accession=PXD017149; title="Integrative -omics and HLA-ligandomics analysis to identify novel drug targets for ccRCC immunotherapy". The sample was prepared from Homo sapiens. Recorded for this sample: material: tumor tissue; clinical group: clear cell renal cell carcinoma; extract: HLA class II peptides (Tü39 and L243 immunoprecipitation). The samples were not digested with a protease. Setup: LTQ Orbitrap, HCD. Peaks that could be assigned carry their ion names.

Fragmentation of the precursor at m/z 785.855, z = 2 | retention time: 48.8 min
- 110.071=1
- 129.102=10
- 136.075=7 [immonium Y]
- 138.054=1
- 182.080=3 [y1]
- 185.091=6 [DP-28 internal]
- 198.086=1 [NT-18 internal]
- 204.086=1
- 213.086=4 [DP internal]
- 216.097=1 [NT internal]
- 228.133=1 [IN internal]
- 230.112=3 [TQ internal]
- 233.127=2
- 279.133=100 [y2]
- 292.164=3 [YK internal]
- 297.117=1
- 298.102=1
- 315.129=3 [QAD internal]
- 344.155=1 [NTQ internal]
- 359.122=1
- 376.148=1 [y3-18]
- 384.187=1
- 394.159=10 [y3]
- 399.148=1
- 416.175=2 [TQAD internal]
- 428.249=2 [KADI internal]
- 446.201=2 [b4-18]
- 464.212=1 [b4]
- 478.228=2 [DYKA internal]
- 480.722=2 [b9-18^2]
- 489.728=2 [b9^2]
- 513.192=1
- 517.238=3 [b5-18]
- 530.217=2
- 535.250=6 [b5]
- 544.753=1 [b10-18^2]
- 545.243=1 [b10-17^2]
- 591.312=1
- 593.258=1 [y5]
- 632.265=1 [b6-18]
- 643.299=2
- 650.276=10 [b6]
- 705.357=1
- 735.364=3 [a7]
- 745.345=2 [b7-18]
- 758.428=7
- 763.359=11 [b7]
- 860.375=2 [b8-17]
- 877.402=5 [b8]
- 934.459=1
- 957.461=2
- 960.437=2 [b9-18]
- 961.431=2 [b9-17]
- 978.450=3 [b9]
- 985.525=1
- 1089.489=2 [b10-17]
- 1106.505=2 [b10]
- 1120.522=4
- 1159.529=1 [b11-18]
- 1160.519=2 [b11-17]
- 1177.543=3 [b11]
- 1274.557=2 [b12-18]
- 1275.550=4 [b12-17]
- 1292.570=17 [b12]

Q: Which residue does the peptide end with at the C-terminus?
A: Tyrosine (Y).

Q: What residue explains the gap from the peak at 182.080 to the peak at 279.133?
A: Gap 97.053: proline (P), residue mass 97.053.

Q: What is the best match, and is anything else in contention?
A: GDYKADINTQADPY
P(correct): 99%

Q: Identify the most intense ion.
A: The ion at m/z 279.133 is y2, corresponding to the last 2 residues (PY), charge 1+.

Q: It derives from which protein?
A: SLAM family member 5 (CD84, Q9UIB8), residues 105 to 118.